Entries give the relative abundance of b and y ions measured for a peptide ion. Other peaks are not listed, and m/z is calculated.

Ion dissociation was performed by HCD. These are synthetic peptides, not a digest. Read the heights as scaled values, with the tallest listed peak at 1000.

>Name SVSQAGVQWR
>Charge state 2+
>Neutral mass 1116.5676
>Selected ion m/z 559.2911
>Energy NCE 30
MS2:
[175.119,200] y1
[187.108,400] b2
[274.140,70] b3
[361.198,130] y2
[402.198,30] b4
[422.725,20] y7 2+
[466.241,80] y8 2+
[473.235,50] b5
[489.257,260] y3
[588.325,120] y4
[645.347,910] y5
[716.384,1000] y6
[844.442,220] y7
[931.474,970] y8
[943.463,50] b9

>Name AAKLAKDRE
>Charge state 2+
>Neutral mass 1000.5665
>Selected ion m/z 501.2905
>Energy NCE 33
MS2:
[143.081,70] b2
[148.060,40] y1
[271.176,120] b3
[304.162,210] y2
[309.664,10] y5 2+
[366.206,30] y6 2+
[384.261,300] b4
[419.188,100] y3
[427.764,30] b8 2+
[430.253,560] y7 2+
[455.298,70] b5
[465.772,190] y8 2+
[547.283,250] y4
[618.321,1000] y5
[698.420,10] b7
[731.405,950] y6
[859.500,140] y7

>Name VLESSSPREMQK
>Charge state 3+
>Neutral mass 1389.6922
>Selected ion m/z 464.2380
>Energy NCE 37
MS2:
[147.113,920] y1
[213.160,740] b2
[275.171,180] y2
[342.202,20] b3
[394.708,250] y6 2+
[406.212,160] y3
[438.224,260] y7 2+
[481.740,290] y8 2+
[525.256,830] y9 2+
[535.254,90] y4
[589.777,500] y10 2+
[646.319,150] y11 2+
[691.356,90] y5
[788.408,1000] y6
[875.440,640] y7
[962.472,690] y8
[1049.504,980] y9
[1178.547,180] y10

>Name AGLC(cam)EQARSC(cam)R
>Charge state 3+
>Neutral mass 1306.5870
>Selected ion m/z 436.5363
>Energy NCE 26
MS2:
[129.066,40] b2
[242.150,20] b3
[325.164,10] y5 2+
[389.193,40] y6 2+
[453.714,210] y7 2+
[533.729,1000] y8 2+
[590.271,290] y9 2+
[618.782,540] y10 2+

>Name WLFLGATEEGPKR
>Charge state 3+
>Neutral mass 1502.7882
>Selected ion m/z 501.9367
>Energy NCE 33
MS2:
[175.119,130] y1
[229.148,50] y4 2+
[293.669,30] y5 2+
[300.171,320] b2
[358.190,40] y6 2+
[400.267,70] y3
[408.714,180] y7 2+
[444.233,120] y8 2+
[447.239,70] b3
[457.288,350] y4
[472.743,560] y9 2+
[529.285,440] y10 2+
[586.331,300] y5
[602.820,330] y11 2+
[659.362,90] y12 2+
[715.373,250] y6
[816.421,360] y7
[887.458,120] y8
[944.480,1000] y9
[1057.564,190] y10

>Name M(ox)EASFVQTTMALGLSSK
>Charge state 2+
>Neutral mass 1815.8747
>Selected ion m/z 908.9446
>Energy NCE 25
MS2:
[277.085,600] b2
[321.177,260] y3
[348.122,600] b3
[435.154,270] b4
[491.282,460] y5
[582.223,140] b5
[604.366,210] y6
[675.404,210] y7
[681.291,330] b6
[806.444,150] y8
[907.492,280] y9
[1008.539,590] y10
[1136.598,1000] y11
[1142.486,90] b10
[1235.666,680] y12
[1326.607,90] b12
[1382.735,410] y13
[1469.767,620] y14
[1540.804,230] y15
[1669.847,80] y16

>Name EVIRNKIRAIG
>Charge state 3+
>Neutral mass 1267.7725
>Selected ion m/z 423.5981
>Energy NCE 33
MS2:
[189.123,20] y2
[229.118,30] b2
[329.224,20] y6 2+
[416.262,270] y4
[427.266,20] b7 2+
[464.296,300] y8 2+
[498.303,20] b4
[520.838,1000] y9 2+
[529.346,430] y5
[540.835,20] b9 2+
[570.372,270] y10 2+
[612.346,60] b5
[657.441,40] y6
[740.441,10] b6
[771.484,80] y7

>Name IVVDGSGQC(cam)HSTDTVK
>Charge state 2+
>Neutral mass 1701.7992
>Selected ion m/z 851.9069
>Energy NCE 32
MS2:
[147.113,340] y1
[213.160,1000] b2
[246.181,180] y2
[347.229,170] y3
[563.304,70] y5
[610.272,80] y11 2+
[638.783,330] y12 2+
[650.336,200] y6
[696.296,580] y13 2+
[745.831,780] y14 2+
[787.394,170] y7
[795.365,100] y15 2+
[947.425,150] y8
[1132.505,130] y10
[1276.559,190] y12
[1391.586,360] y13
[1490.654,250] y14

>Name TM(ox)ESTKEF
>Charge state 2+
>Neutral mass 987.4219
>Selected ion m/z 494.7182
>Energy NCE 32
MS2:
[166.086,760] y1
[249.090,1000] b2
[295.129,60] y2
[378.133,270] b3
[423.224,460] y3
[444.194,130] y7 2+
[465.165,90] b4
[524.271,250] y4
[566.213,50] b5
[611.304,450] y5
[694.308,80] b6
[740.346,650] y6
[887.382,130] y7

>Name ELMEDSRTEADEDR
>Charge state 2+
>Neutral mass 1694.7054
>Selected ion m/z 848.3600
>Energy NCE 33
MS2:
[175.119,630] y1
[243.134,160] b2
[290.146,380] y2
[374.174,40] b3
[419.188,570] y3
[496.226,30] y8 2+
[503.217,30] b4
[534.215,50] y4
[539.742,1000] y9 2+
[597.255,150] y10 2+
[605.253,170] y5
[661.776,30] y11 2+
[727.297,50] y12 2+
[734.295,50] y6
[783.839,180] y13 2+
[835.343,120] y7
[861.377,70] b7
[962.425,20] b8
[1078.476,20] y9
[1091.467,80] b9
[1277.531,420] b11
[1406.574,140] b12
[1521.601,270] b13

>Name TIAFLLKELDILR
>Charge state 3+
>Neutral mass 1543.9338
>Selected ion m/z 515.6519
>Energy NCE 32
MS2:
[175.119,80] y1
[215.139,310] b2
[286.176,60] b3
[288.203,30] y2
[401.287,170] y3
[433.245,10] b4
[443.771,180] y7 2+
[500.314,140] y8 2+
[515.321,30] b9 2+
[516.314,220] y4
[556.856,190] y9 2+
[629.398,170] y5
[630.390,290] y10 2+
[665.908,1000] y11 2+
[722.450,60] y12 2+
[758.441,480] y6
[886.536,470] y7
[916.550,10] b8
[999.620,260] y8
[1112.704,90] y9